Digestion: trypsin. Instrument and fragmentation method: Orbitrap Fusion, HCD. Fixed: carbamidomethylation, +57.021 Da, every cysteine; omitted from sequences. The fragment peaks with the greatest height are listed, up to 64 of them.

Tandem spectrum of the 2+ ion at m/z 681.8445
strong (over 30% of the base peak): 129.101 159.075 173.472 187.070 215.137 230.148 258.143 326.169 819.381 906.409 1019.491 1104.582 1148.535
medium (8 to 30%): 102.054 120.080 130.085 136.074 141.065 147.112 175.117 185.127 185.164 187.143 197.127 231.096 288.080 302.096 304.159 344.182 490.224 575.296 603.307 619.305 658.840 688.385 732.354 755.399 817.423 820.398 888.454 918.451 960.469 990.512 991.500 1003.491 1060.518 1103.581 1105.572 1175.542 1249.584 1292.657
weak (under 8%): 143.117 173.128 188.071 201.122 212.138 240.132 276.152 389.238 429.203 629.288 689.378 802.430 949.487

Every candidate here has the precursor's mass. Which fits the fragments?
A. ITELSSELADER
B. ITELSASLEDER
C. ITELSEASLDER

ITELSSELADER, labeled A.

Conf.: very high
Peaks accounted for: {"102.054": "immonium E", "175.117": "y1", "187.143": "a2", "197.127": "b2-H2O", "215.137": "b2", "304.159": "y2", "326.169": "b3-H2O", "344.182": "b3", "490.224": "y4", "603.307": "y5", "732.354": "y6", "819.381": "y7", "906.409": "y8", "1019.491": "y9", "1148.535": "y10", "1249.584": "y11"}
Further peaks fit a co-eluting peptide: GEDGDAEIDALEK, 2+, precursor 681.31. Ions: y1 147.112, b2 187.070, y2 276.152, b3 302.096, y3 389.238, y5 575.296, y6 688.385, y7 817.423, y9 1003.491, y11 1175.542